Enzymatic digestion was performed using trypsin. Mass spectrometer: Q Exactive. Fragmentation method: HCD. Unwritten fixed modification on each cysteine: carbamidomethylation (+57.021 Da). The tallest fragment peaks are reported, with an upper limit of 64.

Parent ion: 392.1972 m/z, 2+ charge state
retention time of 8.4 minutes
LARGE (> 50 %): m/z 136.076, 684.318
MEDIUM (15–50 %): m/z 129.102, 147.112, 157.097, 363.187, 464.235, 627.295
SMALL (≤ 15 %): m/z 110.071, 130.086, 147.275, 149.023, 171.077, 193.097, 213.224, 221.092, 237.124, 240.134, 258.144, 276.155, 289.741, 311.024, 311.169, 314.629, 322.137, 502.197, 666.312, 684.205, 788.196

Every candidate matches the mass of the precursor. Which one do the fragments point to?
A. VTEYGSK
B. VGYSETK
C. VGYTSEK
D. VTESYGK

Answer C: VGYTSEK. Count the b and y ions that match: 2 for A, 5 for B, 7 for C and 2 for D.

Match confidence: secure, 99%
Explained peaks:
mz,ion
129.102,a2
130.086,y1-NH3
136.076,imm. Y
147.112,y1
157.097,b2
193.097,GY-CO internal
221.092,GY internal
258.144,y2-H2O
276.155,y2
322.137,GYT internal
363.187,y3
464.235,y4
627.295,y5
666.312,y6-H2O
684.318,y6